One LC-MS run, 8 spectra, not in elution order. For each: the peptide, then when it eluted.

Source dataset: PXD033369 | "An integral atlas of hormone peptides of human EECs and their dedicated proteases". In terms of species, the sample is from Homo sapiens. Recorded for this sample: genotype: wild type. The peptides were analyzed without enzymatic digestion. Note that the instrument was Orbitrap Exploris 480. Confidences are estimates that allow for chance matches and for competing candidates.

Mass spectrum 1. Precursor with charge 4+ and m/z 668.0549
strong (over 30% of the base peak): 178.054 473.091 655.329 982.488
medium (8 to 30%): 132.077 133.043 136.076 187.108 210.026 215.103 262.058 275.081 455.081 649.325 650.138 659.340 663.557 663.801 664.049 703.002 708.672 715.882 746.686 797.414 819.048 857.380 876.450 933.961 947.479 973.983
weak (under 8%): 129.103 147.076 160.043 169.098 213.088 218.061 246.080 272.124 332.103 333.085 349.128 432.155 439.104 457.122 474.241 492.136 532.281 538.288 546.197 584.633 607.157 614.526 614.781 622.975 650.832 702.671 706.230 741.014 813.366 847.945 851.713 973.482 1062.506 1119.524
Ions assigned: 147.076 [y1 +Q], 947.479 [y8], 474.241 [y8++], 538.288 [y9++ +K], 659.340 [y11++ +NQ], 715.882 [y12++ +L], 797.414 [y13++ +Y], 847.945 [y14++ +T], 876.450 [y15++ +G], 584.633 [y15+++], 933.961 [y16++ +D], 622.975 [y16+++], 982.488 [y17++ +P], 655.329 [y17+++], 1062.506 [y18++ +C(+57.02)], 708.672 [y18+++], 1119.524 [y19++ +N], 746.686 [y19+++], 614.526 [y21++++ +GC(+57.02)], 857.380 [y22+++ +D], 215.103 [b2 +VD], 272.124 [b3 +G], 432.155 [b4 +C(+57.02)], 546.197 [b5 +N], 706.230 [b6 +C(+57.02)], 650.832 [y11-NH3++], 973.482 [y17-H2O++], 973.983 [y17-NH3++], 187.108 [a2], 663.557 [parent-H2O++++], 663.801 [parent-NH3++++], 213.088 [int(PD)], 218.061 [int(GC(+57.02))], 275.081 [int(C(+57.02)N)], 332.103 [int(GC(+57.02)N)], 333.085 [int(DGC(+57.02))], 492.136 [int(GC(+57.02)NC(+57.02))], 133.043 [imm(C(cam))], 136.076 [imm(Y)], 614.781 [y21++++ M+1], 664.049 [parent-NH3++++ M+1]
Candidates:
1. VDGC(+57.02)NC(+57.02)PDGTYLNQKGEC(+57.02)VRKAQ (prob. 0.99)
RT: 22.3 min

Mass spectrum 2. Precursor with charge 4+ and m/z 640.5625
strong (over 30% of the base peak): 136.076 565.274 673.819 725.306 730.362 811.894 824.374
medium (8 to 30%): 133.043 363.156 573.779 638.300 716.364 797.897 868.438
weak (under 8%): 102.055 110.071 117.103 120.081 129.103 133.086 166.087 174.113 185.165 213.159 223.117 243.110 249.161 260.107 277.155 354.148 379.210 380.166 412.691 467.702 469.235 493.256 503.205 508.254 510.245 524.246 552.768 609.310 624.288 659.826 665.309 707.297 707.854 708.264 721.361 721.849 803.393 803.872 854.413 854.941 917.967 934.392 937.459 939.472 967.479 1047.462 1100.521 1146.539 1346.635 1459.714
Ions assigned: 166.087 [y1 +F], 379.210 [y3 +RG], 508.254 [y4 +E], 565.274 [y5 +G], 725.306 [y6 +C(+57.02)], 363.156 [y6++], 824.374 [y7 +V], 412.691 [y7++], 937.459 [y8 +L], 469.235 [y8++], 1100.521 [y9 +Y], 243.110 [b2 +NQ], 380.166 [b3 +H], 493.256 [b4 +L], 934.392 [b8], 467.702 [b8++], 524.246 [b9++ +L], 573.779 [b10++ +V], 638.300 [b11++ +E], 1346.635 [b12 +A], 673.819 [b12++], 1459.714 [b13 +L], 730.362 [b13++], 811.894 [b14++ +Y], 868.438 [b15++ +L], 917.967 [b16++ +V], 707.297 [y6-H2O], 354.148 [y6-H2O++], 665.309 [b12-NH3++], 721.361 [b13-H2O++], 721.849 [b13-NH3++], 185.165 [int(LV-CO)], 213.159 [int(LV)], 249.161 [int(LY-CO)], 260.107 [int(VC(+57.02))], 277.155 [int(LY)], 503.205 [int(C(+57.02)GER)], 102.055 [imm(E)], 110.071 [imm(H)], 120.081 [imm(F)], 133.043 [imm(C(cam))], 136.076 [imm(Y)]
Candidates:
1. NQHLC(+57.02)GSHLVEALYLVC(+57.02)GERGF (prob. 0.99)
RT: 80.7 min

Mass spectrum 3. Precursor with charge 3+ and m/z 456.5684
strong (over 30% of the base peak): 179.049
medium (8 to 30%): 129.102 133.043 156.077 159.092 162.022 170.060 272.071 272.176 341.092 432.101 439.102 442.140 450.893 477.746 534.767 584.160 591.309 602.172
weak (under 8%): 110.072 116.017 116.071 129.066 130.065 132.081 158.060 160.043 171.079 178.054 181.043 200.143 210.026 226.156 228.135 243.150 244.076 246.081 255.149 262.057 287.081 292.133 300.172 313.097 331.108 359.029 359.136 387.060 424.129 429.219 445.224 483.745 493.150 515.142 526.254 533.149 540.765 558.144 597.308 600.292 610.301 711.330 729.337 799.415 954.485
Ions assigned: 156.077 [y1 +H], 255.149 [y2 +V], 600.292 [y5 +GC(+57.02)K], 729.337 [y6 +E], 429.219 [y7++ +K], 954.485 [y8 +P], 477.746 [y8++], 534.767 [y9++ +N], 591.309 [y10++ +I], 300.172 [b2 +WI], 711.330 [y6-H2O], 272.176 [a2], 450.893 [parent-NH3+++], 445.224 [int(GC(+57.02)KV)], 110.072 [imm(H)], 133.043 [imm(C(cam))], 159.092 [imm(W)]
Candidates:
1. WINPKEGC(+57.02)KVH (prob. 0.99)
RT: 23.4 min

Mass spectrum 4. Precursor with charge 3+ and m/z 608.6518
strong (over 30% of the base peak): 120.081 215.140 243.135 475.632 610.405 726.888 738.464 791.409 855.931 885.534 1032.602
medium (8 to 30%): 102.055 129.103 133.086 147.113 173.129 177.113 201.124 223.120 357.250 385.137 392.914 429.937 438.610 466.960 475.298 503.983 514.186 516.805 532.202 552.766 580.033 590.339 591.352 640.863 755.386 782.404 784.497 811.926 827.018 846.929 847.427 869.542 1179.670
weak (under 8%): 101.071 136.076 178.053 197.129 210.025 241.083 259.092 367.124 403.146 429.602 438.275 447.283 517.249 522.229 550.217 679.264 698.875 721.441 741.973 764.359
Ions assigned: 147.113 [y1 +K], 357.250 [y3 +PL], 610.405 [y5 +PR], 738.464 [y6 +Q], 885.534 [y7 +F], 1032.602 [y8 +F], 516.805 [y8++], 1179.670 [y9 +F], 590.339 [y9++], 640.863 [y10++ +T], 726.888 [y12++ +GD], 791.409 [y13++ +E], 855.931 [y14++ +E], 243.135 [b2 +LE], 129.103 [y1-H2O], 721.441 [y6-NH3], 782.404 [y13-H2O++], 846.929 [y14-H2O++], 215.140 [a2], 241.083 [int(EE-H2O)], 259.092 [int(EE)], 403.146 [int(EGDT)], 101.071 [imm(Q)], 102.055 [imm(E)], 120.081 [imm(F)], 847.427 [y14-H2O++ M+1]
Candidates:
1. LEEGDTFFFQPRPLK (prob. 0.99)
RT: 71.7 min

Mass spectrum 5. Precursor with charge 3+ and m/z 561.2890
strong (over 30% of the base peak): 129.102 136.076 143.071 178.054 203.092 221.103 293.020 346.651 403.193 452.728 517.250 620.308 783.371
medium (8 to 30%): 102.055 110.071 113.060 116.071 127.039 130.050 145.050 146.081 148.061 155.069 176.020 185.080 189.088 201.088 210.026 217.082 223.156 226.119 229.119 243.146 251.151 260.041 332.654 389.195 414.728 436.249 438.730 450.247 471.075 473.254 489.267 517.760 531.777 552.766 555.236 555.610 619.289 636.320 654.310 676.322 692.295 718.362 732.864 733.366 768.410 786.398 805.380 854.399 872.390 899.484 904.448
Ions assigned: 148.061 [y1 +E], 489.267 [y4 +NKV], 620.308 [y5 +M], 783.371 [y6 +Y], 414.728 [b7++], 899.484 [b8 +A], 450.247 [b8++], 531.777 [b9++ +Y], 718.362 [b12++ +MNK], 130.050 [y1-H2O], 229.119 [y2-H2O], 555.610 [parent-NH3+++], 473.254 [int(MNKV)], 102.055 [imm(E)], 136.076 [imm(Y)]
Candidates:
1. IKKDVDEAYMNKVE (prob. 0.99)
RT: 24.5 min

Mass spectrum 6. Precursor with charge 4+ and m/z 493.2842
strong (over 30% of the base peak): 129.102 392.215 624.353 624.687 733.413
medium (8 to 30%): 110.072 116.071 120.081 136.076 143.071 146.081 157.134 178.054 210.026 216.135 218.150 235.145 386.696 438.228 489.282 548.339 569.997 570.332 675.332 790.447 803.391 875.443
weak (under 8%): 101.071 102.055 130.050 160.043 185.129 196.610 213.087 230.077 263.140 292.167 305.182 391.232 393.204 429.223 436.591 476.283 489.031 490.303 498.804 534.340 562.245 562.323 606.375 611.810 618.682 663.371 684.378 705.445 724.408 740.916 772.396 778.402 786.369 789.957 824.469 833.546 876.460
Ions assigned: 218.150 [y2 +KA], 305.182 [y3 +S], 392.215 [y4 +S], 196.610 [y4++], 562.323 [y6 +GI], 663.371 [y7 +T], 778.402 [y8 +D], 875.443 [y9 +P], 438.228 [y9++], 684.378 [y13++], 740.916 [y14++ +L], 790.447 [y15++ +V], 569.997 [y16+++ +K], 624.353 [y17+++ +Y], 263.140 [b2 +VY], 391.232 [b3 +K], 490.303 [b4 +V], 548.339 [b9++], 436.591 [b11+++ +PD], 733.413 [b13++ +TG], 489.282 [b13+++], 789.957 [b14++ +I], 429.223 [y9-H2O++], 611.810 [y12-NH3++], 724.408 [b13-H2O++], 824.469 [b15-H2O++], 235.145 [a2], 489.031 [parent-NH3++++], 213.087 [int(PD)], 216.135 [int(SK)], 292.167 [int(YK)], 101.071 [imm(Q)], 110.072 [imm(H)], 136.076 [imm(Y)], 570.332 [y16+++ M+1], 624.687 [y17+++ M+1]
Candidates:
1. VYKVLKQVHPDTGISSKA (prob. 0.99)
RT: 28.1 min

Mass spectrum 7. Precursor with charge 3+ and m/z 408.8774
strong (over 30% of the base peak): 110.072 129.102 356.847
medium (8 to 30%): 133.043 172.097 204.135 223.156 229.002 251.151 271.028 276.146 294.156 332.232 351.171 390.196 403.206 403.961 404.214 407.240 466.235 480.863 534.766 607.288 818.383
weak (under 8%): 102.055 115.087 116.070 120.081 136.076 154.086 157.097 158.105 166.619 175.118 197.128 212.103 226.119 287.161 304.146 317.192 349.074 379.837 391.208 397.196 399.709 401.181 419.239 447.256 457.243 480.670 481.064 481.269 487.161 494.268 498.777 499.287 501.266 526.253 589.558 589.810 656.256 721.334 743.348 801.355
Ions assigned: 204.135 [y2 +KG], 332.232 [y3 +K], 166.619 [y3++], 447.256 [y4 +D], 607.288 [y5 +C(+57.02)], 304.146 [y5++], 721.334 [y6 +N], 818.383 [y7 +P], 466.235 [y8++ +I], 534.766 [y9++ +H], 356.847 [y9+++], 157.097 [b2 +GV], 294.156 [b3 +H], 407.240 [b4 +I], 158.105 [y3-NH3++], 801.355 [y7-NH3], 401.181 [y7-NH3++], 526.253 [y9-NH3++], 276.146 [b3-H2O], 129.102 [a2], 403.206 [parent-NH3+++], 212.103 [int(PN)], 223.156 [int(HI-CO)], 251.151 [int(HI)], 487.161 [int(PNC(+57.02)D)], 743.348 [int(PNC(+57.02)DKK)], 110.072 [imm(H)], 133.043 [imm(C(cam))]
Candidates:
1. GVHIPNC(+57.02)DKKG (prob. 0.99)
RT: 14.7 min

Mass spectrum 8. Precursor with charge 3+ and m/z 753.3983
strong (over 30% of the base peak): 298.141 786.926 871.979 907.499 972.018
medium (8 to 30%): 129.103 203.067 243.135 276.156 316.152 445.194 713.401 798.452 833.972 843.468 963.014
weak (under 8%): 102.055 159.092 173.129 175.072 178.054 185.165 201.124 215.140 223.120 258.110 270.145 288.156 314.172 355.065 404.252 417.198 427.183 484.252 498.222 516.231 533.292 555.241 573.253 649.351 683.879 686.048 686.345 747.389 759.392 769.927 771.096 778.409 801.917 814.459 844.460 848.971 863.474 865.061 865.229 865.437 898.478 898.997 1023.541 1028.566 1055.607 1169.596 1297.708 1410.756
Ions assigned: 276.156 [y2 +KE], 404.252 [y3 +K], 533.292 [y4 +E], 759.392 [y6 +PE], 786.926 [y13++], 843.468 [y14++ +L], 871.979 [y15++ +G], 907.499 [y16++ +A], 972.018 [y17++ +E], 1028.566 [y18++ +L], 686.048 [y18+++], 203.067 [b2 +DS], 316.152 [b3 +L], 445.194 [b4 +E], 516.231 [b5 +A], 573.253 [b6 +G], 778.409 [y13-NH3++], 963.014 [y17-H2O++], 298.141 [b3-H2O], 427.183 [b4-H2O], 498.222 [b5-H2O], 555.241 [b6-H2O], 175.072 [a2], 288.156 [a3], 417.198 [a4], 747.389 [parent-H2O+++], 173.129 [int(SL-CO)], 201.124 [int(SL)], 215.140 [int(LE-CO)], 243.135 [int(LE)], 258.110 [int(EAG)], 314.172 [int(LEA)], 102.055 [imm(E)]
Candidates:
1. DSLEAGLPLQVRGYPEEKKE (prob. 0.99)
RT: 56.4 min